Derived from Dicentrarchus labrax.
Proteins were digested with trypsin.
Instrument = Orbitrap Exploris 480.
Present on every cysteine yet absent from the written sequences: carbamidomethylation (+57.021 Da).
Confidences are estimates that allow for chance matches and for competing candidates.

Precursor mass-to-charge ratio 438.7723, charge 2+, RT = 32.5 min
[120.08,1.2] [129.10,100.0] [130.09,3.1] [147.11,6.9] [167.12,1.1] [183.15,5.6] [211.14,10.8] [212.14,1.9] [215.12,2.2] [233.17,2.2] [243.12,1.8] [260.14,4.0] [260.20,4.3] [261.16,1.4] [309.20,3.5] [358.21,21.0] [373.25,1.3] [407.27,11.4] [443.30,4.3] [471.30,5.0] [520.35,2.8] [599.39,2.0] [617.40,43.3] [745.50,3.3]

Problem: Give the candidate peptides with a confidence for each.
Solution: MKPIFIK
Estimated confidence: firm, 99%

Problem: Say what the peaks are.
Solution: 120.08 = immonium F, 129.10 = y1-H2O, 130.09 = y1-NH3, 147.11 = y1, 243.12 = b2-NH3, 260.14 = b2, 260.20 = y2, 309.20 = y5²⁺, 358.21 = internal PIF, 373.25 = y6²⁺, 407.27 = y3, 471.30 = internal PIFI, 520.35 = y4, 617.40 = y5, 745.50 = y6

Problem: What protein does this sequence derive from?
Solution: Complement C4B (Chido/Rodgers blood group) (LOC127366977, A0A8C4ES51), residues 286 to 292.

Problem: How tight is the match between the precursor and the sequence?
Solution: The error is -0.3 ppm, given a calculated m/z of 438.7724.